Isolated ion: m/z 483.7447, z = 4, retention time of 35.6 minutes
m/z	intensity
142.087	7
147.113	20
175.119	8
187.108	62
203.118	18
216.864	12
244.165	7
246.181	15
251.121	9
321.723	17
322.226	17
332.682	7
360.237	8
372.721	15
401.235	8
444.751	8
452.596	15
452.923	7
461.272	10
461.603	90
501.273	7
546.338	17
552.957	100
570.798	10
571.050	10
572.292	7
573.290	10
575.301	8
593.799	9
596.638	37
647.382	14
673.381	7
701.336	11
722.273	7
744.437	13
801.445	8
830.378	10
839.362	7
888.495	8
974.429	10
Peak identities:
a2 187.108
y1 147.113
y5 546.338
y7++ 372.721
y6 647.382
y7 744.437
y16+++ 573.290
y9 888.495
y9++ 444.751
y3 360.237
y8 801.445
y8++ 401.235
Top candidate: DVGRPNFEESGPTSVGRK
Conf.: 90%
Molecular formula: C81H130N26O29
Monoisotopic mass: 1930.9497 Da
Explained intensity: 29%
Cleavages seen: 8 of 17
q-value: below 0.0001
Observed mass: 1930.950 Da
Residues whose order the peaks leave open: D1-V2, G3-E9, S14-V15, G16-R17

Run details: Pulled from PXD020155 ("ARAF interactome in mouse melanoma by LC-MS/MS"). The origin of the sample is Mus musculus. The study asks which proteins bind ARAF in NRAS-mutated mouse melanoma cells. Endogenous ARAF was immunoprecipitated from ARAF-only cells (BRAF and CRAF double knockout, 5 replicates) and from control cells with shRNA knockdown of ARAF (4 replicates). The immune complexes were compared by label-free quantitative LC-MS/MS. Experimental condition: strain: NRAS-mutated mouse melanoma cells; material: cultured melanoma cells; medium: HAM F-12 with 10% fetal bovine serum; extract: anti-ARAF immunoprecipitation, on-bead tryptic digest. Proteins were subjected to digestion with trypsin. The spectra come from Q Exactive HF-X, and fragmentation was by HCD.